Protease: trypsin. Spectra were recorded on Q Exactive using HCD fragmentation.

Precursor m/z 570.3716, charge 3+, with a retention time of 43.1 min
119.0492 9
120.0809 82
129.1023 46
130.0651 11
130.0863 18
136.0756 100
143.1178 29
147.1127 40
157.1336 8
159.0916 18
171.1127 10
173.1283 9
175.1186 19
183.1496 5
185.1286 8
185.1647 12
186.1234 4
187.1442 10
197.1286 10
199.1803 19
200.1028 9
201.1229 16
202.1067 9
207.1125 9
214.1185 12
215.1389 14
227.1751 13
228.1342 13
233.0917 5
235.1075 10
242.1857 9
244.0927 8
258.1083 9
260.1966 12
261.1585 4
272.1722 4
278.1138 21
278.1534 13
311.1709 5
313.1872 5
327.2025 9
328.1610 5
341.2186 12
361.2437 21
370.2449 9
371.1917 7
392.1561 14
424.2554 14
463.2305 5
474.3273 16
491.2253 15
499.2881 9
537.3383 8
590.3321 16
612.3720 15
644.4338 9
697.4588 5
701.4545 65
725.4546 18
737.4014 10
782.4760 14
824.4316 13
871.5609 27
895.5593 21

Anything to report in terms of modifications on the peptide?
No.

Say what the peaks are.
- 147.11: y1
- 260.20: y2
- 361.24: y3
- 474.33: y4
- 644.43: y6
- 701.45: y7
- 871.56: y9
- 242.19: b2
- 370.24: b3
- 499.29: b4
- 612.37: b5
- 725.45: b6
- 895.56: b8
- 129.10: y1-H2O
- 130.09: y1-NH3
- 697.46: a6
- 228.13: internal GIG
- 341.22: internal LGIG
- 371.19: internal QEI

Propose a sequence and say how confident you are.
LKQEILLGIGGILTLK (confident)

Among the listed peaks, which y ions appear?
y1, y2, y3, y4, y6, y7 and y9.

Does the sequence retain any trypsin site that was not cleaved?
n = 1; after K2.